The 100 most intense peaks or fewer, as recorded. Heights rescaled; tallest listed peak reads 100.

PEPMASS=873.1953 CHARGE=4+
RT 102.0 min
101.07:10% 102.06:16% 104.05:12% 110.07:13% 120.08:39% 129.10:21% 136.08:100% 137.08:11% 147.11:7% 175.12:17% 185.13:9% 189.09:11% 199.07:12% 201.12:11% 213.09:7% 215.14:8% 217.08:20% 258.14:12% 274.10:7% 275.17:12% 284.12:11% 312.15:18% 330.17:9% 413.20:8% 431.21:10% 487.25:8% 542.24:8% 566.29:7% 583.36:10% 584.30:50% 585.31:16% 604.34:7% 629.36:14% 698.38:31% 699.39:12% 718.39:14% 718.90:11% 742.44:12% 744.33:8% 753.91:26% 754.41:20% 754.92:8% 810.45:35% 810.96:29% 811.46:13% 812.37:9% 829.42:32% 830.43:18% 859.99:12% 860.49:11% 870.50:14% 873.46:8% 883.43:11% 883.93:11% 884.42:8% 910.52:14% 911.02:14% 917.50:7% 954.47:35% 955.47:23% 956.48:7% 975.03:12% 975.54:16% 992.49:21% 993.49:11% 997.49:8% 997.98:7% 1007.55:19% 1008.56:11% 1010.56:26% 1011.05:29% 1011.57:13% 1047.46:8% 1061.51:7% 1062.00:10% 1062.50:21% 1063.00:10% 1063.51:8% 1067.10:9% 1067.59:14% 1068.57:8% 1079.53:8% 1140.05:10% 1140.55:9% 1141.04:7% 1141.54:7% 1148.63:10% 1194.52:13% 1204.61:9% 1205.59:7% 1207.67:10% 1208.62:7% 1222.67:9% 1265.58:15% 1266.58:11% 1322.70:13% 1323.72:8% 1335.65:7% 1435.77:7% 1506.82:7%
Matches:
1. DTLTEEETQFYIAETVLAIDSIHQLGFIHR [almost certain]
Formula: C157H241N39O51 | Calculated mass: 3488.7464 Da | Precursor mass error: +1.6 ppm | Backbone bonds with an ion: 20 of 29 | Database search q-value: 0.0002 | Residues the ladder does not order: D1-T2, E5-Q9, S21-I22, G26-H29
Explained peaks:
- 101.07: imm(Q)
- 102.06: imm(E)
- 110.07: imm(H)
- 120.08: imm(F)
- 136.08: imm(Y)
- 137.08: imm(Y) isotope
- 175.12: y1
- 185.13: IA internal
- 189.09: a2
- 199.07: b2-H2O
- 201.12: TV internal
- 215.14: TL internal
- 217.08: b2
- 330.17: b3
- 413.20: b4-H2O
- 431.21: b4
- 542.24: b5-H2O
- 604.34: y10++
- 629.36: y5
- 718.39: y12++
- 718.90: y12++ isotope
- 742.44: y6
- 753.91: y13++
- 754.41: y13++ isotope
- 754.92: y13++ 2nd isotope
- 810.45: y14++
- 810.96: y14++ isotope
- 811.46: y14++ 2nd isotope
- 859.99: y15++
- 860.49: y15++ isotope
- 870.50: y7
- 910.52: y16++
- 911.02: y16++ isotope
- 975.03: y17++
- 975.54: y17++ isotope
- 1007.55: y8
- 1008.56: y8 isotope
- 1010.56: y18++
- 1011.05: y18++ isotope
- 1047.46: b9
- 1067.10: y19++
- 1148.63: y20++
- 1194.52: b10
- 1207.67: y10
- 1322.70: y11
- 1435.77: y12
- 1506.82: y13

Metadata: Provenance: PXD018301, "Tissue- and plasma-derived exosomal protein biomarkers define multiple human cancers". The study's record names Homo sapiens and Mus musculus. Recorded for this sample: strain: 4T1 (breast cancer cell line); material: exosomes from cell culture supernatant; extract: sequential ultracentrifugation, tryptic digest. Proteins were proteolysed with trypsin. Fragmentation was carried out by HCD.